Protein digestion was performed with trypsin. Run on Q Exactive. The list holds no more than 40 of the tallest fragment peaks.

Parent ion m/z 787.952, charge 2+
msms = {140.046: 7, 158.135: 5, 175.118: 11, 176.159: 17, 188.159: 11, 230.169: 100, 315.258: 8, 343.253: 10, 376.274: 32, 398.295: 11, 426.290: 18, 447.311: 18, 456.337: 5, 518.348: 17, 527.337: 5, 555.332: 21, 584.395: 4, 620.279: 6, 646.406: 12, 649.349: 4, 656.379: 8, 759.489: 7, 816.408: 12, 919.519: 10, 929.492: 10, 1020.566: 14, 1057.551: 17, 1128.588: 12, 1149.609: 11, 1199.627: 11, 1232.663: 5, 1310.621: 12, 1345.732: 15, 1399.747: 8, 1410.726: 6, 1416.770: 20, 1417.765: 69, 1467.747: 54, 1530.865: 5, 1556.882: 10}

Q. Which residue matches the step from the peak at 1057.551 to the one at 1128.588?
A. Gap 71.037: alanine (A), residue mass 71.037.

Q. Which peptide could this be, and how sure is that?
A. [TMT6plex]-PVETC[Carbamidomethyl]LQAAK[TMT6plex]
Confidence: 0.99
Alternative assignments: none close

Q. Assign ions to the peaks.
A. y1 at 376.274, y2 at 447.311, y3 at 518.348, y4 at 646.406, y5 at 759.489, y6 at 919.519, y7 at 1020.566, y8 at 1149.609, b2 at 426.290, b3 at 555.332, b4 at 656.379, b5 at 816.408, b6 at 929.492, b7 at 1057.551, b8 at 1128.588, b9 at 1199.627, a2 at 398.295, a3 at 527.337, cleaved tag at 230.169

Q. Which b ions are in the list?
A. b2, b3, b4, b5, b6, b7, b8 and b9.